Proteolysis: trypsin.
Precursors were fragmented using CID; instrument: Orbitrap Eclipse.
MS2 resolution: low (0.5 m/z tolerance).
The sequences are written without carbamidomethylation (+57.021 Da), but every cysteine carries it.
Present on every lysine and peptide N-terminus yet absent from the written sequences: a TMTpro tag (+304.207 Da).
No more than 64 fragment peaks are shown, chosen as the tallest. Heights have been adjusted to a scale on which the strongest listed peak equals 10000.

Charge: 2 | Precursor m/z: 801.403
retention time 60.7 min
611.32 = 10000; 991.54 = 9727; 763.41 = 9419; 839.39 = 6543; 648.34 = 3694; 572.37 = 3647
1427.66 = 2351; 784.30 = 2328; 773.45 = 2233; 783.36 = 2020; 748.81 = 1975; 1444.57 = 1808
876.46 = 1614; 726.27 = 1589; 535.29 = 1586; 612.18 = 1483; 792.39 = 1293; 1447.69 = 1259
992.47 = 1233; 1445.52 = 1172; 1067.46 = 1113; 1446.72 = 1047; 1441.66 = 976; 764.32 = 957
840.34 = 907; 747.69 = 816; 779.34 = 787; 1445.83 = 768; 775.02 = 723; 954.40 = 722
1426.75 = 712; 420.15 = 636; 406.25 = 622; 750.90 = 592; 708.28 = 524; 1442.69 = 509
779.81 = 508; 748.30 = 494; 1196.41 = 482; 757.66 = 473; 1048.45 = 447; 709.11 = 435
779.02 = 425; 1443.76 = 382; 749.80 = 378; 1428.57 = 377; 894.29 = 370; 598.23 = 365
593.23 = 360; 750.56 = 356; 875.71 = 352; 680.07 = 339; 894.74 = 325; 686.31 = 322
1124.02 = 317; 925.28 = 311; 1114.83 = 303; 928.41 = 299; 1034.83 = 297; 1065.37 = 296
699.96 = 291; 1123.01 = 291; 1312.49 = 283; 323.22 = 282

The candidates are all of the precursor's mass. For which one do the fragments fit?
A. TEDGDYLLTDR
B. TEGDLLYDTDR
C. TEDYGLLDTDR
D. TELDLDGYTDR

Answer: D, TELDLDGYTDR. Ion matches (b and y): 6 for A, 6 for B, 6 for C and 16 for D.

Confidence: 99%
What each peak is: 406.25 = b(1); 420.15 = y(7)^2; 535.29 = b(2); 593.23 = y(5)-H2O; 611.32 = y(5); 612.18 = y(5) iso1; 648.34 = b(3); 708.28 = y(6)-H2O; 726.27 = y(6); 763.41 = b(4); 764.32 = b(4) iso1; 792.39 = precursor-H2O^2; 839.39 = y(7); 840.34 = y(7) iso1; 876.46 = b(5); 954.40 = y(8); 991.54 = b(6); 992.47 = b(6) iso1; 1048.45 = b(7); 1067.46 = y(9); 1312.49 = b(9); 1427.66 = b(10); 1428.57 = b(10) iso1